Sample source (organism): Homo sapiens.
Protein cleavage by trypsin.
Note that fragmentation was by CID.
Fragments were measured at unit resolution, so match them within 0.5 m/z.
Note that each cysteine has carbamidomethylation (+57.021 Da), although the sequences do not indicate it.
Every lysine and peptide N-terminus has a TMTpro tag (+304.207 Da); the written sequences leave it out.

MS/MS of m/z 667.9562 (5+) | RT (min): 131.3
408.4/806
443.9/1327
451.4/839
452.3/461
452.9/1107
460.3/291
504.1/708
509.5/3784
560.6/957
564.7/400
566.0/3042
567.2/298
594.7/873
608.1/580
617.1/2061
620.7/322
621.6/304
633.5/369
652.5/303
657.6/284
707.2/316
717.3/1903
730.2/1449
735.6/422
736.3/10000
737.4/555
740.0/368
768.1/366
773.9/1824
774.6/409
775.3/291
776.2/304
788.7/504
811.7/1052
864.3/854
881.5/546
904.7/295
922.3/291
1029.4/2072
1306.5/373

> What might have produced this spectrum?
AQELSALLGCEVDADQVILSHSPM(+15.99)K (0.99)

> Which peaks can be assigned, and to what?
y1: 451.4
y5(2+): 460.3
y7(2+): 560.6
y8(2+): 617.1
y16(3+): 717.3
y17(3+): 736.3
y18(3+): 773.9
y19(3+): 811.7
y21(3+): 864.3
b3: 633.5
b6: 904.7
b6(2+): 452.9
b7(2+): 509.5
b8(2+): 566.0
b9(2+): 594.7
b12(2+): 788.7

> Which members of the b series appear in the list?
b3, b6, b7, b8, b9 and b12.

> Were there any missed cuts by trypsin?
Count: 0.